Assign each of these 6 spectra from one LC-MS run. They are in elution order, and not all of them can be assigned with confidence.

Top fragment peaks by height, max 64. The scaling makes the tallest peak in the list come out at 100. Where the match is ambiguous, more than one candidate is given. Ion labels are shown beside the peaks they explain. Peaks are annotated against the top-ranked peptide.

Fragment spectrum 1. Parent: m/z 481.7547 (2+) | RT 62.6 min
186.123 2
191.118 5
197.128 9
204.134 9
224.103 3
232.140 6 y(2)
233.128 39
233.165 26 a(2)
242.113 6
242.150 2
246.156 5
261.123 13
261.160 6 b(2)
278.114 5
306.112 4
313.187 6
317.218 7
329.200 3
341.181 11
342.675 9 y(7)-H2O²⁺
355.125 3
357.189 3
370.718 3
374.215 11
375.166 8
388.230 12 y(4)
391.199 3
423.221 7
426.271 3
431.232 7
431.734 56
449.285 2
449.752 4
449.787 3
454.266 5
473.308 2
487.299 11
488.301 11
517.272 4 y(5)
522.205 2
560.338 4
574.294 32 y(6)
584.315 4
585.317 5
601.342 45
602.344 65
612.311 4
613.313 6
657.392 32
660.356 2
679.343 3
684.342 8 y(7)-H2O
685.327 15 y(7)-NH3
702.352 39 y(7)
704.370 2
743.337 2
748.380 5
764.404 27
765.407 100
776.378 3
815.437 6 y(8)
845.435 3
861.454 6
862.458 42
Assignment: FLQGEGVGR (prob. 95%)
Molecular formula: C42H67N13O13
Taxon: Chlorobaculum tepidum
Further peaks fit a co-eluting peptide: VPYNLQAR/2 at m/z 480.77, with b(2) = 197.128 | y(2) = 246.156 | y(3) = 374.215 | y(4) = 487.299 | y(5) = 601.342 | y(6) = 764.404 | y(7) = 861.454

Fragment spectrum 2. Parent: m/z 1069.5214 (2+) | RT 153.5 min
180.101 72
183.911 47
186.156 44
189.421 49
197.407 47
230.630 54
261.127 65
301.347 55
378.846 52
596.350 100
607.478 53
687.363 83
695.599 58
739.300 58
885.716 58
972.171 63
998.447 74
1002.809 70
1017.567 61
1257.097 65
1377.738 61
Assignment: not identified

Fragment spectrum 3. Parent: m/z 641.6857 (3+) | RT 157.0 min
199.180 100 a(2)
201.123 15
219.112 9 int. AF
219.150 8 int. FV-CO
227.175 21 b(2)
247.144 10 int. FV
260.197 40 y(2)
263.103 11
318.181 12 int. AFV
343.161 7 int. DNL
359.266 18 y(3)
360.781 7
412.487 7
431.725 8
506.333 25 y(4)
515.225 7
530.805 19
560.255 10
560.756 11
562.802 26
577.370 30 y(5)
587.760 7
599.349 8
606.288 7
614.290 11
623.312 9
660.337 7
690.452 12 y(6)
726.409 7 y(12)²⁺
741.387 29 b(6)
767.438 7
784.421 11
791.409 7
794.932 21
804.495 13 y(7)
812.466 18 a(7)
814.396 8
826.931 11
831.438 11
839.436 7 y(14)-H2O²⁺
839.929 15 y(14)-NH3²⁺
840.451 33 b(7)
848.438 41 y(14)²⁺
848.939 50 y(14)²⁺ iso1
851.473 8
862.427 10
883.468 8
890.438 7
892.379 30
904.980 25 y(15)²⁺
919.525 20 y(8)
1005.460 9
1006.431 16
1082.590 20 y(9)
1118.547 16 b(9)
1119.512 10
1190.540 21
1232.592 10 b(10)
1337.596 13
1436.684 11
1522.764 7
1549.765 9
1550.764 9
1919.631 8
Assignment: LLEDRNVYDNLAFVLK as its M+1 isotope (prob. 90%)
Molecular formula: C88H140N22O26

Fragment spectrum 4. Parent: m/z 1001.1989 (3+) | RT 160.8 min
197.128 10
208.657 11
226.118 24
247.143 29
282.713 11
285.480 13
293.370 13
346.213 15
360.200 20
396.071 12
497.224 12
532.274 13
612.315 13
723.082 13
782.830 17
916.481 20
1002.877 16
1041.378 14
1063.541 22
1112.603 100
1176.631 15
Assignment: unknown

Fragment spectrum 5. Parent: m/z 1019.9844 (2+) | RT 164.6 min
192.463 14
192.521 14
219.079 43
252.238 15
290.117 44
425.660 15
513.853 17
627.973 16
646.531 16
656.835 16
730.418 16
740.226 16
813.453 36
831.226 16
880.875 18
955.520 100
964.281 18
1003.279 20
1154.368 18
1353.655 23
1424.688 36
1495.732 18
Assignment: no reliable match

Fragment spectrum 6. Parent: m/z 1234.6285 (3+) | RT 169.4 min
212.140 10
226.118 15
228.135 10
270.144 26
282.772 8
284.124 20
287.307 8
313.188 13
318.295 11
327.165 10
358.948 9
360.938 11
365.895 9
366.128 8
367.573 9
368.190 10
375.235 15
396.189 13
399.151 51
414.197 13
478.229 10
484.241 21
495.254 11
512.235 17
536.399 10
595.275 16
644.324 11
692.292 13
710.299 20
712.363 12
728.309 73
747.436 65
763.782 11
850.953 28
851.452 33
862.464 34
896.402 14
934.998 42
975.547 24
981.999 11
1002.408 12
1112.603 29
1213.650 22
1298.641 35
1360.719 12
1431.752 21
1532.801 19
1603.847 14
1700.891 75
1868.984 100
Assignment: unknown
Several fragments fit a peptide of similar m/z: GSVTSVQAIYVPADDLTDPAPATAFTHLDATTVLSR/3 at m/z 1234.29, with y(3) = 375.235 | y(7) = 747.436 | y(8) = 862.464 | y(9) = 975.547 | y(10) = 1112.603 | y(11) = 1213.650 | y(12) = 1360.719 | y(13) = 1431.752 | y(14) = 1532.801 | y(15) = 1603.847 | y(16) = 1700.891 | y(18) = 1868.984

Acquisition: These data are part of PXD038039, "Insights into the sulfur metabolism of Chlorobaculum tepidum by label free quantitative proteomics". The sample was obtained from Chlorobaculum tepidum TLS. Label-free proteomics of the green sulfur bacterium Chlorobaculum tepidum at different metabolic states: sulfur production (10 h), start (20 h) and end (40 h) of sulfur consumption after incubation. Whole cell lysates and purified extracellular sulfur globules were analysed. The sample: material: whole cell lysate; time: 40 hours post incubation. Proteolytic enzyme: trypsin. The spectra were recorded with HCD fragmentation.